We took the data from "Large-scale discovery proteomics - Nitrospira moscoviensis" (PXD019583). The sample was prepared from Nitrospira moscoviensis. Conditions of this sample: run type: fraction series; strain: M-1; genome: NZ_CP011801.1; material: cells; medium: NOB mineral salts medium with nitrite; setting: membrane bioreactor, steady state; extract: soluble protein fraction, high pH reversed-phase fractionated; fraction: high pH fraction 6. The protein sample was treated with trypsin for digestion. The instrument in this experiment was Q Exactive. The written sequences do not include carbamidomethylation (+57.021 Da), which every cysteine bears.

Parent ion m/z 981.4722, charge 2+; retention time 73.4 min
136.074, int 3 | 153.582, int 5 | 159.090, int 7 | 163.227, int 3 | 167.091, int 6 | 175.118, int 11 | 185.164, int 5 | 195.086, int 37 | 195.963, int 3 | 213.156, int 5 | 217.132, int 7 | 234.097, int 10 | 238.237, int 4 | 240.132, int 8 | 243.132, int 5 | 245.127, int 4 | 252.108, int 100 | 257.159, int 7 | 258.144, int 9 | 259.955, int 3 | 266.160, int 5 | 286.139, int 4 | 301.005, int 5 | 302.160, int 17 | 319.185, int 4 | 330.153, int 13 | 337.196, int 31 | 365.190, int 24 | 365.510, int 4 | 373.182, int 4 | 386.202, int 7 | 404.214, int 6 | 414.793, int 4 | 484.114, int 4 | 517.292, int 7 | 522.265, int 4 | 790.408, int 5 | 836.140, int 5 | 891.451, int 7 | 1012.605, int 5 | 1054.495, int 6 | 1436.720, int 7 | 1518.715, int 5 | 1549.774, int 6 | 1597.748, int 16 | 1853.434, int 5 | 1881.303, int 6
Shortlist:
1) GHGIPFQGNYTSWLEQK (confidence 0.90)
Monoisotopic mass: 1960.9432 Da | Bonds covered: 7 of 16 | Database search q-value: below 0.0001 | Source protein: Energy-dependent translational throttle protein EttA (yjjK, A0A0K2GK24) | Position in protein: 240-256 | Precursor neutral mass: 1960.930 Da
Peak identities:
* 136.07 = Y immonium
* 159.09 = W immonium
* 167.09 = a2
* 195.09 = b2
* 217.13 = PF-CO internal
* 234.10 = b3-H2O
* 243.13 = LE internal
* 245.13 = PF internal
* 252.11 = b3
* 257.16 = y2-H2O
* 258.14 = y2-NH3
* 337.20 = a4
* 365.19 = b4
* 373.18 = PFQ internal
* 386.20 = y3-H2O
* 404.21 = y3
* 517.29 = y4
* 790.41 = y6
* 891.45 = y7
* 1597.75 = y13